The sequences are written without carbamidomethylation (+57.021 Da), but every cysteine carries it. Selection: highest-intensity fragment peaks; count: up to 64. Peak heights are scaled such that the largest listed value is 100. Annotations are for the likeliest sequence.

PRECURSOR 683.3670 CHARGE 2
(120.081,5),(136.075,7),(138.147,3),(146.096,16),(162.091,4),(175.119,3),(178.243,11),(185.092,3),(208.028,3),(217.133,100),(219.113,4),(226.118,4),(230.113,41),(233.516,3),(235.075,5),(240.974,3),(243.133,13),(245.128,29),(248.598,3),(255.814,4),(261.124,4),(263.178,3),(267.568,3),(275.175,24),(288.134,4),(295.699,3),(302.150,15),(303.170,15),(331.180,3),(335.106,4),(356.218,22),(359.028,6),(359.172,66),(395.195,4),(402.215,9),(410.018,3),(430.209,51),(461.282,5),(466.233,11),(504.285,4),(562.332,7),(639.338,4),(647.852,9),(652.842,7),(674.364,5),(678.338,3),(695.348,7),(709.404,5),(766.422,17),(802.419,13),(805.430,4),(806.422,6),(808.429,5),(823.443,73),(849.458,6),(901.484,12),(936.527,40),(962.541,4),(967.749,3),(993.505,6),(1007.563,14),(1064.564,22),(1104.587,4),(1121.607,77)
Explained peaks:
461.282,y4
562.332,y5 +T
709.404,y6 +F
766.422,y7 +G
823.443,y8 +G
936.527,y9 +L
1007.563,y10 +A
504.285,y10²⁺
1121.607,y12 +GG
245.128,b2 +[+26.0157]-AF
302.150,b3 +G
359.172,b4 +G
430.209,b5 +A
805.430,y8-H2O
806.422,y8-NH3
1104.587,y12-NH3
217.133,a2
402.215,a5
674.364,parent-H2O²⁺
120.081,Imm-F
Likeliest peptide: [+26.0157]-AFGGALGGFTTGRK
ID confidence: probable
Mass error: -0.5 ppm
Share of listed intensity explained: 61%
Species: Prevotella intermedia
Observed mass: 1364.719 Da
Residues whose order the peaks leave open: A1-F2, T11-K14

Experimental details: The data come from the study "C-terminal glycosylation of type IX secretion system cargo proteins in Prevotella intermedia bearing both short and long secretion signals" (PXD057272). The sample was sourced from Prevotella intermedia ATCC 25611 = DSM 20706. Sample details: strain: ATCC 25611; medium: brain-heart infusion and tryptic soy broth with hemin, vitamin K and cysteine; time: 24 h growth. The peptides result from digestion with trypsin. The instrument used was Orbitrap Fusion Lumos.